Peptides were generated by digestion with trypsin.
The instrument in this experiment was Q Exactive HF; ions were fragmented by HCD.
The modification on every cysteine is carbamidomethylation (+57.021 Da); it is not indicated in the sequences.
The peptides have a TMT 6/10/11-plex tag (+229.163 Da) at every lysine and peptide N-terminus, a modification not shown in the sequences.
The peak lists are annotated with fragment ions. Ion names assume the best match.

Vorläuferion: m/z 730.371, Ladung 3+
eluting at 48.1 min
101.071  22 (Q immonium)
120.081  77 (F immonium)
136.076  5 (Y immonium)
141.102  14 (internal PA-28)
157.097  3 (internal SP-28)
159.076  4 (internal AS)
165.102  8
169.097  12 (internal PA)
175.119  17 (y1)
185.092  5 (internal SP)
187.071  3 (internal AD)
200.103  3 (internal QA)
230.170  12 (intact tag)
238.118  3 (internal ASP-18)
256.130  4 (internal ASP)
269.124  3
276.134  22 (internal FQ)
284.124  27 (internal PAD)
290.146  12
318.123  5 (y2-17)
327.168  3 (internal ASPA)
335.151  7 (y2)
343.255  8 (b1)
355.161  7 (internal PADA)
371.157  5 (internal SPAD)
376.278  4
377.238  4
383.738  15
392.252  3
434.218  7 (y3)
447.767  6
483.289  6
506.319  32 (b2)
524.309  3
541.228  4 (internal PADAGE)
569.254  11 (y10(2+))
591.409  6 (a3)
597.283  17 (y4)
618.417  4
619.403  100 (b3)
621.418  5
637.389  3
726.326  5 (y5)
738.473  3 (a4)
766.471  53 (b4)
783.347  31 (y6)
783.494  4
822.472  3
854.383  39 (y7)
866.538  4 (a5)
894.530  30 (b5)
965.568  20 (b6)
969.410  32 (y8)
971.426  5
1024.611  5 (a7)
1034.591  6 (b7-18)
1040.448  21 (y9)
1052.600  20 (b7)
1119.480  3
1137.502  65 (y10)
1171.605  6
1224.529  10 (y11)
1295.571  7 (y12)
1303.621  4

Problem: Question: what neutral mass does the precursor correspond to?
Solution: Take the m/z, subtract 1.00728, multiply what remains by 3, and you get 2188.091 Da.

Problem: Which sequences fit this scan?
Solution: LYIFQASPADAGEYVCR, 99%

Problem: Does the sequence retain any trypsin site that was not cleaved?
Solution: Missed cleavages: none.